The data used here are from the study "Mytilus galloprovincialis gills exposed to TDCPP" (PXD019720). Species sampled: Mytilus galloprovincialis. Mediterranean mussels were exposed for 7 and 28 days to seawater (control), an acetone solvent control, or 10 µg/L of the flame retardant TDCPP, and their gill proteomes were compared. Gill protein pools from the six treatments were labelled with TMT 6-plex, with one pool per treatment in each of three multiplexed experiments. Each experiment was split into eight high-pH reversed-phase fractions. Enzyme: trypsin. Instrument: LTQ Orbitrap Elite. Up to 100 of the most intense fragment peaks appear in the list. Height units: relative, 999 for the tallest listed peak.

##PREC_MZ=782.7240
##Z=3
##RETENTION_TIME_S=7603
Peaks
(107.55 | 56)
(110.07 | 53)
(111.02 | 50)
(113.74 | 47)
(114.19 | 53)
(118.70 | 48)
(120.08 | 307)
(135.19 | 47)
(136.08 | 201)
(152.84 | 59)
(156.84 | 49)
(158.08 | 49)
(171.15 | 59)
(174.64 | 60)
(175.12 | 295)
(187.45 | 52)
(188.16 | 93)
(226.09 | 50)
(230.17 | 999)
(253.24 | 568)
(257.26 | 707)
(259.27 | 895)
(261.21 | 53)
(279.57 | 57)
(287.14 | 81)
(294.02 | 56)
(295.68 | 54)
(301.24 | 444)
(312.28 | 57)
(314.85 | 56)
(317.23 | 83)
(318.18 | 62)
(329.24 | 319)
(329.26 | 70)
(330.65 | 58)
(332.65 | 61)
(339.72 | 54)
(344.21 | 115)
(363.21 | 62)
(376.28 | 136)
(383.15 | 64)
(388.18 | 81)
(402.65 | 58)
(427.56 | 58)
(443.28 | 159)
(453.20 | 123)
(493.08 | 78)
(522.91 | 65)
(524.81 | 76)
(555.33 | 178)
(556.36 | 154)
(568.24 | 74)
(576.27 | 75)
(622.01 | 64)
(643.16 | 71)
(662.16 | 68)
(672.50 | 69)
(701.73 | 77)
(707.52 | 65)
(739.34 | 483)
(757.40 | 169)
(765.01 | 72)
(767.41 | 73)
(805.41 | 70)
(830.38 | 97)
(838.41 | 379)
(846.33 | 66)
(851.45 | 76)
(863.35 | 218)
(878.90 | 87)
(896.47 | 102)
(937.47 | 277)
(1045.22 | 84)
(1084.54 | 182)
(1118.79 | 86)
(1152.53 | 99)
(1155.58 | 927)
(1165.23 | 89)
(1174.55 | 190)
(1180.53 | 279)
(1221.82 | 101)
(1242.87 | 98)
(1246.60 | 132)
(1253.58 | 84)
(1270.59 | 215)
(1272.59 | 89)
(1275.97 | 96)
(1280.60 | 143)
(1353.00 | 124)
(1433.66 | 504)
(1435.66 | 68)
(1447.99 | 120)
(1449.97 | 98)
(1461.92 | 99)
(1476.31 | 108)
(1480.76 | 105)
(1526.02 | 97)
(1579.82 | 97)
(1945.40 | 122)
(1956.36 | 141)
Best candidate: [TMT6plex]-VPESDRYDAFVVYGNTER [very strong]
Modified residues: a TMT 6/10/11-plex tag on the N-terminus
Molecular formula: C101[13C]4H157N26[15N]O34
Precursor neutral mass: 2345.150 Da
Marked peaks: whole tag 230.17; y10 1155.58; y12 1433.66; y6 739.34; a1 301.24; y7 838.41; b1 329.24; F immonium 120.08; y1 175.12; y8 937.47; y11 1270.59; Y immonium 136.08; b8-NH3 1174.55; y9 1084.54; b3 555.33; b5 757.40; b6-NH3 896.47; y11-NH3 1253.58; y3-NH3 388.18; y2-NH3 287.14; y5 576.27; internal AFV 318.18